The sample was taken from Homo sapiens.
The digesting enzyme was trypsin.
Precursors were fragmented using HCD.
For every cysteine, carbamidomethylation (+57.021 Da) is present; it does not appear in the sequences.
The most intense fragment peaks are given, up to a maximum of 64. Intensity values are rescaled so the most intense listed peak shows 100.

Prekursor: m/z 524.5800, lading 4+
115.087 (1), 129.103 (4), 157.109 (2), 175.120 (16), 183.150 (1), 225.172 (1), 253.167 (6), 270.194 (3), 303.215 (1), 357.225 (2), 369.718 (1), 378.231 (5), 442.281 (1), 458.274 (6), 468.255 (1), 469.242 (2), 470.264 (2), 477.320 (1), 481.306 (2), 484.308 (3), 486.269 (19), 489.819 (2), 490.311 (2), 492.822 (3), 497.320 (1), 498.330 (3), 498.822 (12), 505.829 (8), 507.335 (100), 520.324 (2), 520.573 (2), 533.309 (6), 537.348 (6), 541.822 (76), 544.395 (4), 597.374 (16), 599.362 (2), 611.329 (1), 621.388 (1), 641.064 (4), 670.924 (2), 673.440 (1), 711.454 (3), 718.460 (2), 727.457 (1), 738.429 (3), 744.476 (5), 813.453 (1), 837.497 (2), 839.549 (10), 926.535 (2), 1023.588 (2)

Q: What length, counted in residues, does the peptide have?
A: It contains 17 residues.

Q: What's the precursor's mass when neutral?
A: The calculation (m/z − 1.00728) × 4 returns 2094.291 Da.

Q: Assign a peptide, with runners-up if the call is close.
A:
1) RLSELRVIDLRAELKKR: 99%

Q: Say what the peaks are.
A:
| m/z | ion |
|---|---|
| 175.120 | y1 +R |
| 303.215 | y2 +K |
| 544.395 | y4 +LK |
| 673.440 | y5 +E |
| 744.476 | y6 +A |
| 507.335 | y8²⁺ +LR |
| 621.388 | y10²⁺ +ID |
| 670.924 | y11²⁺ +V |
| 537.348 | y13³⁺ +LR |
| 270.194 | b2 +RL |
| 357.225 | b3 +S |
| 486.269 | b4 +E |
| 378.231 | b6²⁺ +LR |
| 484.308 | b8²⁺ +VI |
| 541.822 | b9²⁺ +D |
| 641.064 | b16³⁺ |
| 157.109 | y1-H2O |
| 442.281 | y7-NH3²⁺ |
| 498.330 | y8-H2O²⁺ |
| 498.822 | y8-NH3²⁺ |
| 253.167 | b2-NH3 |
| 468.255 | b4-H2O |
| 469.242 | b4-NH3 |
| 738.429 | b6-NH3 |
| 369.718 | b6-NH3²⁺ |
| 837.497 | b7-NH3 |
| 533.309 | b9-NH3²⁺ |
| 458.274 | a4 |
| 520.324 | precursor-NH3⁴⁺ |
| 520.573 | precursor-NH3⁴⁺ 13C |